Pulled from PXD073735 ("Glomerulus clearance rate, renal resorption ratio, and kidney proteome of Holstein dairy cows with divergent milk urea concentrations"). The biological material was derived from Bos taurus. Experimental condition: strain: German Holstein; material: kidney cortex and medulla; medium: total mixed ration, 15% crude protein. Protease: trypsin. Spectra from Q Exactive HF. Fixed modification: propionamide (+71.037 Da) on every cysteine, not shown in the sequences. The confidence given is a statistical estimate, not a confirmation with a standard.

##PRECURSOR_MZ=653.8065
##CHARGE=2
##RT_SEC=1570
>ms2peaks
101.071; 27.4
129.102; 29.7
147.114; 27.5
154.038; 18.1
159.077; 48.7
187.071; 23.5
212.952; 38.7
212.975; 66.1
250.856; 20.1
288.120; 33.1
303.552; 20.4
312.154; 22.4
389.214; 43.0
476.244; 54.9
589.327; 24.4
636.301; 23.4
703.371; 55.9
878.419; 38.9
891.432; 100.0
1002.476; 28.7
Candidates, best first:
1. TGEQGMNLSGGQK (high)
Monoisotopic mass: 1305.5983 Da
Precursor neutral mass: 1305.598 Da
Order not fixed by the main ion series: T1-G2, G5-M6, G10-Q12
Fragment assignments: immonium Q (101.071), y1-H2O (129.102), y1 (147.114), b2 (159.077), int GE (187.071), b3 (288.120), y4 (389.214), y5 (476.244), y6 (589.327), y7 (703.371), y9 (891.432), y10-NH3 (1002.476)